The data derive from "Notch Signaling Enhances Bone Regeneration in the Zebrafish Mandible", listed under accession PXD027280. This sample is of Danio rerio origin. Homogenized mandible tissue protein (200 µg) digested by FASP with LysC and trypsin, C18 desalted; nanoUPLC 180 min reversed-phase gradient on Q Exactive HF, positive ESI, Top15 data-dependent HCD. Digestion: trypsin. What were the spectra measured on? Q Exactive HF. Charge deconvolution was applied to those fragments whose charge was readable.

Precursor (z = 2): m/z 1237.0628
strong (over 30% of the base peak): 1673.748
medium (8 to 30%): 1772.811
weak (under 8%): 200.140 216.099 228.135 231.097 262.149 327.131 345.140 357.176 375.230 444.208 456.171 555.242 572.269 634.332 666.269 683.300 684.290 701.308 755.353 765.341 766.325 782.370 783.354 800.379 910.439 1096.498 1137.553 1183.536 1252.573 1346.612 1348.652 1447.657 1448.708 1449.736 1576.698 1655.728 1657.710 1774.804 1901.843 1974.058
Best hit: NLENTEVPETYSGEFEC[Carbamidomethyl]VLSR (99%)
PTMs: carbamidomethylation on C17
Precursor mass error: -0.2 ppm
Cleavages seen: 14 of 20
Species: Danio rerio
Neutral mass: 2472.111 Da
Residues whose order the peaks leave open: N1-L2, N4-T5, G13-E14, F15-E16, C17-V18, S20-R21
Ion assignments: 200.140: a2 | 216.099: internal NT | 228.135: b2 | 231.097: internal TE | 262.149: y2 | 327.131: internal ENT-H2O | 345.140: internal ENT | 357.176: b3 | 375.230: y3 | 444.208: internal NTEV | 555.242: b5-NH3 | 572.269: b5 | 634.332: y5 | 683.300: b6-H2O | 684.290: b6-NH3 | 701.308: b6 | 782.370: b7-H2O | 783.354: b7-NH3 | 800.379: b7 | 910.439: y7 | 1096.498: y9 | 1183.536: y10 | 1346.612: y11 | 1447.657: y12 | 1576.698: y13 | 1655.728: y14-H2O | 1673.748: y14 | 1772.811: y15 | 1901.843: y16